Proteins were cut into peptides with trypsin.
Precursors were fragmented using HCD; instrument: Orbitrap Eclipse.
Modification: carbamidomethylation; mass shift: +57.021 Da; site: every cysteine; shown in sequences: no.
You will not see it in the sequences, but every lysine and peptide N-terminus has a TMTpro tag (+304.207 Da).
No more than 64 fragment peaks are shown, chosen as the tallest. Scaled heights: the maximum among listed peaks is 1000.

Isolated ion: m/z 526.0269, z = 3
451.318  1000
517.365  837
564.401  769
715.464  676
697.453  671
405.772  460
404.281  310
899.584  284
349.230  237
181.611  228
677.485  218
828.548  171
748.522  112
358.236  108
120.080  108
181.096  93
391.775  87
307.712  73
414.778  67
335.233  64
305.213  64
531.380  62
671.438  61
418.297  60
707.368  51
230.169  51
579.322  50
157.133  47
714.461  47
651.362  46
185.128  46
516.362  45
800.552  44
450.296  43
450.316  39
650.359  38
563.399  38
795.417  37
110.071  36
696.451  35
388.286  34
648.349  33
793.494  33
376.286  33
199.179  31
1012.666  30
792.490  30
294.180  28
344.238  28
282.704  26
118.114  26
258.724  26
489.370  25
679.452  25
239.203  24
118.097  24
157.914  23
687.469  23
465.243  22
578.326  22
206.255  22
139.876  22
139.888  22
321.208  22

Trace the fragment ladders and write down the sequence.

Precursor (3+) at m/z 526.0269: neutral mass 1575.059 Da.

Series: y; read from: C-terminus; start: water plus a proton (19.018):
y1 451.318: +432.300 = K(+304.21)
y2 564.401: +113.083 = L/I
y3 677.485: +113.084 = L/I
y4 748.522: +71.037 = A
The last y ion falls 827.54 short of MH+, which corresponds to an unresolved gap

b ladder, read from the N-terminal end, beginning with a proton (1.007):
b1 404.281: +403.274 = V with the terminal +304.21
b2 517.365: +113.084 = L/I
b4 715.464: +198.099 = possibly P + T
b5 828.548: +113.084 = L/I
b6 899.584: +71.036 = A
b7 1012.666: +113.082 = L/I
The whole peptide (MH+ - H2O) lies 545.39 above the last b ion, matching possibly K(+304.21) + L/I

Sequence with mass gaps: VL{198.099}LALLK. Leu and Ile weigh the same, so both are written L.

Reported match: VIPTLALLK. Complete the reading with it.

198.099 Da is PT, whose residues add up to 198.100.
Calculated mass 1575.062 Da; observed 1575.059 Da.

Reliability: firm
Peak assignments: 157.133 internal LA-CO | 185.128 internal LA | 282.704 y2^2+ | 305.213 tag ion | 376.286 a1 | 404.281 b1 | 451.318 y1 | 489.370 a2 | 517.365 b2 | 564.401 y2 | 677.485 y3 | 687.469 a4 | 697.453 b4-H2O | 715.464 b4 | 748.522 y4 | 800.552 a5 | 828.548 b5 | 899.584 b6 | 1012.666 b7